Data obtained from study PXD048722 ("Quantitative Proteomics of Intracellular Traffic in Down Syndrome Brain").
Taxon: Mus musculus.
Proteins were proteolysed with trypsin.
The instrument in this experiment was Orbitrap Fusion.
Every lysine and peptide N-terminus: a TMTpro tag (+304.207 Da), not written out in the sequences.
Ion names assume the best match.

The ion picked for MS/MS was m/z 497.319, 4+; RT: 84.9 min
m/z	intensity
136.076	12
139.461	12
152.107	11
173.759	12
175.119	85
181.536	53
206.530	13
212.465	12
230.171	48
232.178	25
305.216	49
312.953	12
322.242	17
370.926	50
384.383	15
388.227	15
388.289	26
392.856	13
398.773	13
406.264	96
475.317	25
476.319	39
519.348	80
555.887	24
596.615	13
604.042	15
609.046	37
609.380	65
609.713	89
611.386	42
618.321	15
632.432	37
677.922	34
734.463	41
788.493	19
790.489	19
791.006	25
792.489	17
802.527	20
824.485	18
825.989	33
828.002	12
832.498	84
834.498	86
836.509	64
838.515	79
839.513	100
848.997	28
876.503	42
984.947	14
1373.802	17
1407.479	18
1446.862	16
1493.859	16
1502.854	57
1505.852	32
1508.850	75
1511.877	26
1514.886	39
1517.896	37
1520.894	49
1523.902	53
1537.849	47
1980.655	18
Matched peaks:
* 406.264 = b1
* 175.119 = y1
* 519.348 = b2
* 370.926 = y4 3+
* 305.216 = whole tag
* 876.503 = b5
* 734.463 = y7 2+
* 632.432 = b3
* 677.922 = y6 2+
* 791.006 = y8 2+
* 555.887 = y4 2+
Peptide: TIIEDAKKR - 98%
Elemental formula: C70[13C]21H159N17[15N]6O24; Intensity explained: 24%; Cleavages seen: 5 of 8; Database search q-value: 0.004; Species: Mus musculus; Measured neutral mass: 1985.247 Da; Residues the ladder does not order: E4-D5, A6-K8